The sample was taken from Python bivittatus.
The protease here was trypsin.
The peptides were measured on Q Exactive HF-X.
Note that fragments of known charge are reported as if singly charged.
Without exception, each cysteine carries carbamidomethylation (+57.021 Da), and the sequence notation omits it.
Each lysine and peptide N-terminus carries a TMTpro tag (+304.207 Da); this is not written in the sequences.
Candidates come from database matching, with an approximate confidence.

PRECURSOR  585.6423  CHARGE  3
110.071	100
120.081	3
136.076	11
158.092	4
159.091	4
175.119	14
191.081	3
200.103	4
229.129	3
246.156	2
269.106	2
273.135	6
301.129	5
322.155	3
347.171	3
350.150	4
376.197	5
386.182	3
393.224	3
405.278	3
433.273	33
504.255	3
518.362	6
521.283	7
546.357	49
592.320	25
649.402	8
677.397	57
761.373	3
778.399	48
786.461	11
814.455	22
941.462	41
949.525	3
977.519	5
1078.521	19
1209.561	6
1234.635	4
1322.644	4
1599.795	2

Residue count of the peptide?
It contains 11 residues.

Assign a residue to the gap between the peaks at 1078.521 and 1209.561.
The observed gap, 131.040, agrees with the residue mass of methionine (M), 131.040.

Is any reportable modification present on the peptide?
No modifications to list.

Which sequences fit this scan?
QLMHYWAQFAR
Reliability: almost certain
Other possibilities: nothing close

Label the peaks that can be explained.
110.071 imm(H)
120.081 imm(F)
136.076 imm(Y)
158.092 y1-NH3
159.091 imm(W)
175.119 y1
200.103 internal AQ
229.129 y2-NH3
246.156 y2
269.106 internal MH
273.135 internal HY-CO
301.129 internal HY
322.155 internal YW-CO
347.171 internal AQF
350.150 internal YW
376.197 y3-NH3
386.182 internal WAQ
393.224 y3
405.278 a1
433.273 b1
504.255 y4-NH3
518.362 a2
521.283 y4
546.357 b2
592.320 y5
649.402 a3
677.397 b3
761.373 y6-NH3
778.399 y6
786.461 a4
814.455 b4
941.462 y7
949.525 a5
977.519 b5
1078.521 y8
1209.561 y9
1234.635 b7
1322.644 y10

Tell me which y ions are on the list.
y1, y2, y3, y4, y5, y6, y7, y8, y9 and y10.

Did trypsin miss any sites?
It has none.